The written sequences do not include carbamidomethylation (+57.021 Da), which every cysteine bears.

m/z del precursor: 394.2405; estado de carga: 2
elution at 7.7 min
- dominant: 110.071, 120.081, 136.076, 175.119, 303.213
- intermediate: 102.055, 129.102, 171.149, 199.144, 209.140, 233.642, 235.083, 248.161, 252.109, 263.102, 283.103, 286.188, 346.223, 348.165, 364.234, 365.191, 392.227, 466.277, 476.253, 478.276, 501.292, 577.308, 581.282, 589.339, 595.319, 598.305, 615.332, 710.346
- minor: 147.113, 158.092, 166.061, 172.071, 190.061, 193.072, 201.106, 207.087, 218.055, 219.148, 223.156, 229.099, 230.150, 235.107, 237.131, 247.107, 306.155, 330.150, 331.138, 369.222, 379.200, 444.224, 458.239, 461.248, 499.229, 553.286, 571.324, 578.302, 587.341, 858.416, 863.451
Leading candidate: VVLPMTK
Match confidence: strong
Mods: none
Chemical formula: C36H66N8O9S
Monoisotopic mass: 786.4673 Da
Bonds covered: 5 of 6
Observed mass: 786.466 Da
Order not shown by the fragments: none
Peak annotations:
147.113: y1
248.161: y2
379.200: y3
476.253: y4
589.339: y5
199.144: b2
129.102: y1-18
230.150: y2-18
458.239: y4-18
571.324: y5-18
171.149: a2

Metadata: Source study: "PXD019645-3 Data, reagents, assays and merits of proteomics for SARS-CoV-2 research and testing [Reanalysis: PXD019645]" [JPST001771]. Recorded for this sample: material: cells. Protein cleavage by trypsin. Instrument = Orbitrap Fusion Lumos.